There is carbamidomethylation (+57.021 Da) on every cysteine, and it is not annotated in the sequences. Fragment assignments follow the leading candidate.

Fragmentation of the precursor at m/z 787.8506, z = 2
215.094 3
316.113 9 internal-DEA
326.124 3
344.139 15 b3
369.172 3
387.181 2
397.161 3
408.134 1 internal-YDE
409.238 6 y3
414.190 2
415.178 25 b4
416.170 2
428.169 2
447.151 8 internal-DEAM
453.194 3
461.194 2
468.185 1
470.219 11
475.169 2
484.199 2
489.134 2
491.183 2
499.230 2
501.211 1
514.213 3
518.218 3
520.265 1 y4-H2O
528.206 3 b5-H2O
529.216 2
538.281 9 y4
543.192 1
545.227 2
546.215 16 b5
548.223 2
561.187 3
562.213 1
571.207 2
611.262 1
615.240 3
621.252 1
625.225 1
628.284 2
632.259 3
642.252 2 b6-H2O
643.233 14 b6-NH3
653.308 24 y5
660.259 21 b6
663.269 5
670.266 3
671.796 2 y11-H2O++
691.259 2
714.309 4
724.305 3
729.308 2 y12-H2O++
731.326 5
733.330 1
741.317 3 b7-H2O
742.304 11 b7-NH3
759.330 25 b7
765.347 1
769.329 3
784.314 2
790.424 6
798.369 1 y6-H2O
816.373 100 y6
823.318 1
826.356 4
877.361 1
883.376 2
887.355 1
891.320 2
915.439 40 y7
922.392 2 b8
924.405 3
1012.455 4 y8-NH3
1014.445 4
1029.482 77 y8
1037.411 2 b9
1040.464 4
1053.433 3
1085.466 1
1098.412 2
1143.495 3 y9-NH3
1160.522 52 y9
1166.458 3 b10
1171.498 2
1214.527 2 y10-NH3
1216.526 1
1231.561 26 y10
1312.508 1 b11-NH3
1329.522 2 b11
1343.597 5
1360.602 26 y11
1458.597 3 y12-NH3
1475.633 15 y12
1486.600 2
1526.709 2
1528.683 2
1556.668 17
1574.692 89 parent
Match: VDEAMNVYDEYVK
Match confidence: confident, 99%
Calculated mass: 1573.6970 Da
Share of listed intensity explained: 79%
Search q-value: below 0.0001
Source protein: Polyadenylate-binding protein (PDIGIT_LOCUS3702, A0A9W4U8A2)
Protein positions: 717-729
Observed mass: 1573.687 Da

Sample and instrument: Taxonomy: Periconia digitata. Sample conditions: strain: Y3 (CNCM I-4278); material: mycelium. Digestion of the proteins employed trypsin. Instrument for these spectra: timsTOF Pro.